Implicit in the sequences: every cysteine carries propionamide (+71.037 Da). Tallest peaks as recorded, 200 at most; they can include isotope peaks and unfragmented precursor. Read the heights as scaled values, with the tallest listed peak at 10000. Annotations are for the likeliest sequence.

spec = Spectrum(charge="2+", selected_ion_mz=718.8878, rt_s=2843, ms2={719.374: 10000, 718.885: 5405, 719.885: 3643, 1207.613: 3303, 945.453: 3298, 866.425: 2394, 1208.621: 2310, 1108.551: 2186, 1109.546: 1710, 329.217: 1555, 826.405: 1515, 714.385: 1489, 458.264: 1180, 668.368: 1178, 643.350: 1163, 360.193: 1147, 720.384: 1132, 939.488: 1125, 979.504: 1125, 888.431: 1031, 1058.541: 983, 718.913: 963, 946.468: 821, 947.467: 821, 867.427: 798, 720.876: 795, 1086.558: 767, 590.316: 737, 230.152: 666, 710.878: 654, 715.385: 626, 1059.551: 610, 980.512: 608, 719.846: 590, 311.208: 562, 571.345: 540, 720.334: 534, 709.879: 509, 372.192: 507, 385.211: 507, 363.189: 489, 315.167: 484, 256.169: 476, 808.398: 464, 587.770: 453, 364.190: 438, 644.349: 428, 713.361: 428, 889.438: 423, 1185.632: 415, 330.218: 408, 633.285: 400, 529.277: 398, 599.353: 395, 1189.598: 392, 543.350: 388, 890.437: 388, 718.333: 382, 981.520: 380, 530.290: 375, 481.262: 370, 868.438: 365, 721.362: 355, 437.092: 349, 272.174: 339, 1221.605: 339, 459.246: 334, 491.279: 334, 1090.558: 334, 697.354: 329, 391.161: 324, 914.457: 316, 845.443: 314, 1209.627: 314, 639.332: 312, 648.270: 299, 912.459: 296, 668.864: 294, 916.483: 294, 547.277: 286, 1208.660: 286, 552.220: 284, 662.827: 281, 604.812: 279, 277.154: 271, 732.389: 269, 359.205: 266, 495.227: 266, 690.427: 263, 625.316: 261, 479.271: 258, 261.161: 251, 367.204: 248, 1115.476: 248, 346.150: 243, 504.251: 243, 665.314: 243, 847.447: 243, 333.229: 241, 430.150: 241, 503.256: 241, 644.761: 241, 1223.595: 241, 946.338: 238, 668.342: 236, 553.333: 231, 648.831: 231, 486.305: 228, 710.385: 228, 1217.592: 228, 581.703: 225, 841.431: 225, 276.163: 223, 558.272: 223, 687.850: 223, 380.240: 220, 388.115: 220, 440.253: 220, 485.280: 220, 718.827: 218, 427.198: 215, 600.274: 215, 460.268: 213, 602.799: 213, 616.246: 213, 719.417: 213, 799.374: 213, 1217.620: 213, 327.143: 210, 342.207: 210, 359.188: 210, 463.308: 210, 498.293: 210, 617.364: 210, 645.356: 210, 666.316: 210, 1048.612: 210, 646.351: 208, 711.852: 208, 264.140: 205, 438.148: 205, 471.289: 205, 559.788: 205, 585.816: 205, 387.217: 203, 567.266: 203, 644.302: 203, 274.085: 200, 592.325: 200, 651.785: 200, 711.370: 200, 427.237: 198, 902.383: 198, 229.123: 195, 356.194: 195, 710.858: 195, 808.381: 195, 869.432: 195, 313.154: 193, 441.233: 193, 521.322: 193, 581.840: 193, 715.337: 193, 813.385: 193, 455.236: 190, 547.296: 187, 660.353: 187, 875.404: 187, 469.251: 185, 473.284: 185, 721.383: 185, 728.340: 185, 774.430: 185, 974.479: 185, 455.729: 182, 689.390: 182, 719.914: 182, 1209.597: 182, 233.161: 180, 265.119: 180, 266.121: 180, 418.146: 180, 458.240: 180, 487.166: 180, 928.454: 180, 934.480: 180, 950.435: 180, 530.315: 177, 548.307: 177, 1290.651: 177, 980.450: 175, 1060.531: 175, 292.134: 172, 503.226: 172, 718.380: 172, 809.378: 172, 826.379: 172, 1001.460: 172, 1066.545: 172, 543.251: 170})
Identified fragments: 363.19: y3; 590.32: y5; 866.43: y7; 979.50: y8; 1108.55: y9; 1207.61: y10; 668.37: y11 2+; 230.15: b2; 329.22: b3; 458.26: b4; 571.35: b5; 847.45: b7; 481.26: b8 2+; 1290.65: b11; 459.25: y4-NH3; 1090.56: y9-H2O; 1189.60: y10-H2O; 311.21: b3-H2O; 440.25: b4-H2O; 441.23: b4-NH3; 553.33: b5-H2O; 529.28: b9-NH3 2+; 543.35: a5; 709.88: p-H2O 2+; 718.89: p 2+; 315.17: NLS internal; 391.16: FEN internal; 330.22: b3 isotope; 668.86: y11 2+ isotope; 710.39: p-H2O 2+ isotope; 867.43: y7 isotope; 980.51: y8 isotope; 981.52: y8 2nd isotope; 1109.55: y9 isotope; 1208.62: y10 isotope; 1209.63: y10 2nd isotope
Top candidate: TKVELFENLSEK (0.99)
Modifications: none; Elemental formula: C64H105N15O22; Mass error: +3.6 ppm; Matched intensity: 32%; Cleavages seen: 9 of 11; Protein's organism: Homo sapiens; Precursor neutral mass: 1435.761 Da

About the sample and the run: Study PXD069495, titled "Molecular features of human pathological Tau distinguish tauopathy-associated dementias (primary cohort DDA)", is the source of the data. Species of origin: Homo sapiens. Experimental condition: material: cerebral cortex; clinical group: chronic traumatic encephalopathy; extract: sarkosyl-insoluble fraction. Protein digestion was performed with trypsin. Instrument: timsTOF Pro.